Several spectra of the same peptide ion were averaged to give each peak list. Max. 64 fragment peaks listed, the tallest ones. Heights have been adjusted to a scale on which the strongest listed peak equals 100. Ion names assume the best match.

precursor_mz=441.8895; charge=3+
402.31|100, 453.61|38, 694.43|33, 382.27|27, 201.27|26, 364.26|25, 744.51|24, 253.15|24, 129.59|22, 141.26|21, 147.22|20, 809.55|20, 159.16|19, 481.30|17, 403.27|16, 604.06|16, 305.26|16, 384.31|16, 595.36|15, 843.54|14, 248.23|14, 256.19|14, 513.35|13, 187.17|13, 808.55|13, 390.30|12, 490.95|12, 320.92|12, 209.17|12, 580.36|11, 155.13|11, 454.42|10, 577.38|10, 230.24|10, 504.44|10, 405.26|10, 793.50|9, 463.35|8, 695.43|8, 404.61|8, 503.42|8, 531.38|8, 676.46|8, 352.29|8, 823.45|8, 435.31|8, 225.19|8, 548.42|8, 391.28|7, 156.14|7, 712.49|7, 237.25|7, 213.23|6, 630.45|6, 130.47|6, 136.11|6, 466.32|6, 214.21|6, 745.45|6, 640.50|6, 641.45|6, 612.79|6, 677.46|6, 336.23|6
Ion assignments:
147.22	y1 +K
248.23	y2 +T
305.26	y3 +G
402.31	y4 +P
531.38	y5 +E
630.45	y6 +V
744.51	y7 +N
843.54	y8 +V
490.95	y9^2+ +H
548.42	y10^2+ +D
612.79	y11^2+ +E
481.30	b4
580.36	b5 +V
694.43	b6 +N
793.50	b7 +V
230.24	y2-18
384.31	y4-18
513.35	y5-18
676.46	b6-18
201.27	a2
403.27	y4 isotope
695.43	b6 isotope
745.45	y7 isotope
Top candidate: VEDHVNVEPGTK 99%
Explained intensity: 45%
Bonds covered: 11 of 11
Residues whose order the peaks leave open: none

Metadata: Taxon: Zea mays. The spectra were recorded with HCD fragmentation. Fragments were measured at unit resolution, so match them within 0.5 m/z.